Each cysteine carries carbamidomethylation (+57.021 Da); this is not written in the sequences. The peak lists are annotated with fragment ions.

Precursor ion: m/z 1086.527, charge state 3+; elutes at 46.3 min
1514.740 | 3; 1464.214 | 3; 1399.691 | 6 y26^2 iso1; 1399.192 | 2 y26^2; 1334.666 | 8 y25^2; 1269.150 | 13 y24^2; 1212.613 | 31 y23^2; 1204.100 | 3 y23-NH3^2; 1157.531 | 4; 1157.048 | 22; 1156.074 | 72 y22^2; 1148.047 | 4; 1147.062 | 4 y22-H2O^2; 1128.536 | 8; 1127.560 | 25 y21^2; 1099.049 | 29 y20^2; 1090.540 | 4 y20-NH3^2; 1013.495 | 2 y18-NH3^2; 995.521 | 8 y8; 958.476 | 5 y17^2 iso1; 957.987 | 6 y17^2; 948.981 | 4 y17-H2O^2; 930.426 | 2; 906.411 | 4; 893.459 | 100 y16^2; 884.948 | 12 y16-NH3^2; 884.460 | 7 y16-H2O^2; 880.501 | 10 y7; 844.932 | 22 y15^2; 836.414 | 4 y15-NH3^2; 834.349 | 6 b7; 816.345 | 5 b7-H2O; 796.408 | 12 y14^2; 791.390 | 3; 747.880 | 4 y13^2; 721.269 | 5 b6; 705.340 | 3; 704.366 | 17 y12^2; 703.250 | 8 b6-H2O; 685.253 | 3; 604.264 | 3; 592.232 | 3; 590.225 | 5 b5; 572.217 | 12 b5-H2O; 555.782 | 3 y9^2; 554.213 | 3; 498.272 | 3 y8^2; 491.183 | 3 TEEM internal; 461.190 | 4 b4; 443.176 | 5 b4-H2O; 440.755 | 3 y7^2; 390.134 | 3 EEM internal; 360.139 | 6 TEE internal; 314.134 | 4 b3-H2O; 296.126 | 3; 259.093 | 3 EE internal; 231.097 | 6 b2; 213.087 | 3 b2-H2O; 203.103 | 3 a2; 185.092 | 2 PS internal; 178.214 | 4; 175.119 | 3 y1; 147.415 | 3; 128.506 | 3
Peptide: ETTEEMLLGGPGQEPPPSPSLDDYVRSISR [99%]
Mods: none; Bond coverage: 18 of 29; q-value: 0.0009; Observed mass: 3256.559 Da; Residues whose order the peaks leave open: E1-T2, T3-E4, P11-Q13, P19-L21, Y24-S29

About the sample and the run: Experimental condition: run type: standard; material: synthetic tryptic peptide pool. MS/MS on Orbitrap Fusion ETD, fragmentation by HCD. These are synthetic peptides, not a digest.